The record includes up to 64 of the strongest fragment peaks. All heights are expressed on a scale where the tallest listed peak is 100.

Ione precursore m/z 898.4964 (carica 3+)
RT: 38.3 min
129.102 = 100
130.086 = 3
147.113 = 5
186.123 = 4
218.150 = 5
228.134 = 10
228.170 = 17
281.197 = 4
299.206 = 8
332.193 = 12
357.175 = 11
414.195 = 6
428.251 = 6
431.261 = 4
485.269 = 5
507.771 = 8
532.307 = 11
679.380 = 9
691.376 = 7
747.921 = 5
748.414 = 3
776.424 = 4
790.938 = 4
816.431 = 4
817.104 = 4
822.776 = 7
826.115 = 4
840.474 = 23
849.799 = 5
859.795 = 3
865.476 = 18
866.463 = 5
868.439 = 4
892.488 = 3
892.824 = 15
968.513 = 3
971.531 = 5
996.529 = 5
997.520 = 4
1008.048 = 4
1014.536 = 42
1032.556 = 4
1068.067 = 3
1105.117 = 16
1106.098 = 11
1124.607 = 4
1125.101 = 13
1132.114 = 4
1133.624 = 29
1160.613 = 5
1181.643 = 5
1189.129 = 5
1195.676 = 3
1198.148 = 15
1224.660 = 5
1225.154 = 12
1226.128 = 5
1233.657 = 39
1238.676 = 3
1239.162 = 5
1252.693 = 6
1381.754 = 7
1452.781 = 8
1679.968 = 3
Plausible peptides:
#1 VKAEGPGLSRTGVELGKPTHFTVNAK (almost certain, 99%)
Molecular formula: C119H197N35O36 | Mass error: +0.5 ppm | Explained intensity: 83% | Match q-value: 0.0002 | Protein: Filamin-A (FLNA, P21333) | Position in protein: 875-900 | Neutral mass: 2692.467 Da | Residues the ladder does not order: P6-L8, S9-V13, P18-T19
Fragment assignments:
129.102 = 100 [y1-H2O]
130.086 = 3 [y1-NH3]
147.113 = 5 [y1]
186.123 = 4 [internal GK]
218.150 = 5 [y2]
228.134 = 10 [unknown]
228.170 = 17 [b2]
281.197 = 4 [b3-H2O]
299.206 = 8 [b3]
332.193 = 12 [y3]
357.175 = 11 [unknown]
414.195 = 6 [unknown]
428.251 = 6 [b4]
431.261 = 4 [y4]
485.269 = 5 [b5]
507.771 = 8 [y9(2+)]
532.307 = 11 [y5]
679.380 = 9 [y6]
691.376 = 7 [b14(2+)]
747.921 = 5 [b15(2+)]
748.414 = 3 [unknown]
776.424 = 4 [b16(2+)]
790.938 = 4 [y15-NH3(2+)]
816.431 = 4 [y7]
817.104 = 4 [unknown]
822.776 = 7 [y24(3+)]
826.115 = 4 [unknown]
840.474 = 23 [b17(2+)]
849.799 = 5 [unknown]
859.795 = 3 [unknown]
865.476 = 18 [y25(3+)]
866.463 = 5 [unknown]
868.439 = 4 [unknown]
892.488 = 3 [parent-H2O(3+)]
892.824 = 15 [parent-NH3(3+)]
968.513 = 3 [unknown]
971.531 = 5 [y18(2+)]
996.529 = 5 [y9-H2O]
997.520 = 4 [y9-NH3]
1008.048 = 4 [b20(2+)]
1014.536 = 42 [y9]
1032.556 = 4 [unknown]
1068.067 = 3 [unknown]
1105.117 = 16 [y21(2+)]
1106.098 = 11 [unknown]
1124.607 = 4 [y10-H2O]
1125.101 = 13 [y22-NH3(2+)]
1132.114 = 4 [b22(2+)]
1133.624 = 29 [y22(2+)]
1160.613 = 5 [unknown]
1181.643 = 5 [b23(2+)]
1189.129 = 5 [y23-H2O(2+)]
1195.676 = 3 [unknown]
1198.148 = 15 [y23(2+)]
1224.660 = 5 [y24-H2O(2+)]
1225.154 = 12 [y24-NH3(2+)]
1226.128 = 5 [unknown]
1233.657 = 39 [y24(2+)]
1238.676 = 3 [b24(2+)]
1239.162 = 5 [unknown]
1252.693 = 6 [b13]
1381.754 = 7 [b14]
1452.781 = 8 [unknown]
1679.968 = 3 [b17]

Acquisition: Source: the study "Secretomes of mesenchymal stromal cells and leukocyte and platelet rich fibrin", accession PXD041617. Organism: Homo sapiens. Conditioned media (48 h supplement-free culture or L-PRF), 3 kDa ultrafiltration, BCA assay, 10 µg protein trypsin digested; 0.5 µg peptides on Ultimate 3000 nano-LC with Orbitrap Exploris 480, label-free quantitation. The sample: material: L-PRF conditioned medium; extract: conditioned medium, 3 kDa ultrafiltration. Cleavage enzyme: trypsin. Fragmentation = HCD.